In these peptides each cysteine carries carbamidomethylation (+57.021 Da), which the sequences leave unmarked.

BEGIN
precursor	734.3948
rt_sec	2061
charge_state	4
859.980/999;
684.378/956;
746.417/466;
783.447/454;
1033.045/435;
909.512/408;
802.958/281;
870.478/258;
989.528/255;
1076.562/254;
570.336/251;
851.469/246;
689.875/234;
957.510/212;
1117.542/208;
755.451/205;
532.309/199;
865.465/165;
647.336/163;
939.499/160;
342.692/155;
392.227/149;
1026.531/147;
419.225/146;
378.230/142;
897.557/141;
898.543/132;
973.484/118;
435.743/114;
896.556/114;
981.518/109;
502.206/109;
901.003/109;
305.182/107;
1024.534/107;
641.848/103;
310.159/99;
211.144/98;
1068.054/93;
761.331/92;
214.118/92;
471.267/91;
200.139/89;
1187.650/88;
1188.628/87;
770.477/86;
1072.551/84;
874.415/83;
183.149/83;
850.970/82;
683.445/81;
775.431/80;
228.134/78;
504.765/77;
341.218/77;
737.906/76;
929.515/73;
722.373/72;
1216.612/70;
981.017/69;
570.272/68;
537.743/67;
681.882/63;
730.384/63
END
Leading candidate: NSRIVNVSSCVNLIGRINYKDINGTK, probability 99%
PTMs: only the fixed ones
Chemical formula: C124H212N40O40S
Calculated monoisotopic mass: 2933.5505 Da
Matched intensity: 78%
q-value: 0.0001
From protein: Carbonyl reductase, isoform A (Ppdh, Q7K0F7)
Organism: Drosophila melanogaster
Residues whose order the peaks leave open: N1-I4, G15-Y19, G24-K26
Annotation: y3 at 305.182; y4 at 419.225; y5 at 532.309; y6 at 647.336; y7 at 775.431; y12²⁺ at 689.875; y13²⁺ at 746.417; y14²⁺ at 802.958; y15²⁺ at 859.980; y16²⁺ at 909.512; y17²⁺ at 989.528; y18²⁺ at 1033.045; y19²⁺ at 1076.562; b4 at 471.267; b5 at 570.336; b6 at 684.378; b6²⁺ at 342.692; b7 at 783.447; b7²⁺ at 392.227; b8 at 870.478; b8²⁺ at 435.743; b9 at 957.510; b10 at 1117.542; b11 at 1216.612; b13²⁺ at 722.373; y13-NH3²⁺ at 737.906; y15-H2O²⁺ at 850.970; y15-NH3²⁺ at 851.469; y16-NH3²⁺ at 901.003; y17-NH3²⁺ at 981.017; y18-NH3²⁺ at 1024.534; y19-NH3²⁺ at 1068.054; b9-H2O at 939.499; a7 at 755.451; a9 at 929.515; int. NL-CO at 200.139; int. VN at 214.118; int. NL at 228.134; int. NLI at 341.218; y17-NH3²⁺ iso1 at 981.518

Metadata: The analysed material came from Drosophila melanogaster. The peptides result from digestion with trypsin. Note that the data were acquired on Orbitrap Eclipse with HCD fragmentation.